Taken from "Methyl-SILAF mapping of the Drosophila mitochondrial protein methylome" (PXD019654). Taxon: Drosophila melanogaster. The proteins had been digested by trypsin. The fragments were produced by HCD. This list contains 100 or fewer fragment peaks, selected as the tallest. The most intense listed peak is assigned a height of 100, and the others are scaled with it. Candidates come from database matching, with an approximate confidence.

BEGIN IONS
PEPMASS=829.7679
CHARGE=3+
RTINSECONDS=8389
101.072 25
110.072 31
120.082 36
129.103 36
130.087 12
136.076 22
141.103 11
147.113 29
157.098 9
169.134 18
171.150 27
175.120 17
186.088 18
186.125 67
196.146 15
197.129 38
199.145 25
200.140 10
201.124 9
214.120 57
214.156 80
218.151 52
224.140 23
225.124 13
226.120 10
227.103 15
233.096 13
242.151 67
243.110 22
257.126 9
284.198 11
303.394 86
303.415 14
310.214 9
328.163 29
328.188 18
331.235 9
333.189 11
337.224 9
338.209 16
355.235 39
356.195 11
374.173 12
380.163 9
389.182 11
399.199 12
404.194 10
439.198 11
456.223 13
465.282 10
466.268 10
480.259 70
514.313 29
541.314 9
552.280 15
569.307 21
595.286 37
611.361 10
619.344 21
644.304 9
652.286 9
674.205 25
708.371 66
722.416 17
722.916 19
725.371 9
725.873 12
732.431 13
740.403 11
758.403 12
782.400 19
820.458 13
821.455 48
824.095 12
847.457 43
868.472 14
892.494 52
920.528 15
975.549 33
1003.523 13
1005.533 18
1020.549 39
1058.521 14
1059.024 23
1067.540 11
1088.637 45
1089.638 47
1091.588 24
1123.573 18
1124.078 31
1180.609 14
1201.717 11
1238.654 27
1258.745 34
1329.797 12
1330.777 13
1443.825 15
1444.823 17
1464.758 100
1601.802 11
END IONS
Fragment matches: y1 = 175.120 | y3 = 333.189 | y4 = 480.259 | y5 = 595.286 | y6 = 708.371 | y7 = 821.455 | y8 = 892.494 | y9 = 1020.549 | y10 = 1091.588 | y11 = 1238.654 | y13 = 1464.758 | y14 = 1601.802 | y19^2 = 1123.573 | b2 = 242.151 | b3 = 355.235 | y9-17 = 1003.523 | y18-17^2 = 1058.521 | b2-18 = 224.140 | b2-17 = 225.124 | b3-18 = 337.224 | b3-17 = 338.209 | b4-18 = 465.282 | b4-17 = 466.268 | b7-18 = 868.472 | b8-18 = 1005.533 | b12-18^2 = 725.371 | a1 = 101.072 | a2 = 214.156 | p-17^3 = 824.095 | internal PE = 227.103 | internal QQ = 257.126 | internal PEF = 374.173 | internal QQF = 404.194 | internal PEFAQA = 644.304 | Imm-H = 110.072 | Imm-F = 120.082 | b12-18^2 13C = 725.873 | y18-17^2 13C = 1059.024 | y19^2 13C = 1124.078
Ranking: {"QLLQQFQHPEFAQAIIDFASR": "99%"}
Calculated mass: 2486.2706 Da; Bonds covered: 14 of 20; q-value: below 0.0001; Protein: GH11143p (Dci, Q8MR61); Location: 239-259; Species: Drosophila melanogaster; Observed mass: 2486.282 Da; Residues the ladder does not order: Q1-L2, Q4-Q7, P9-E10, A19-S20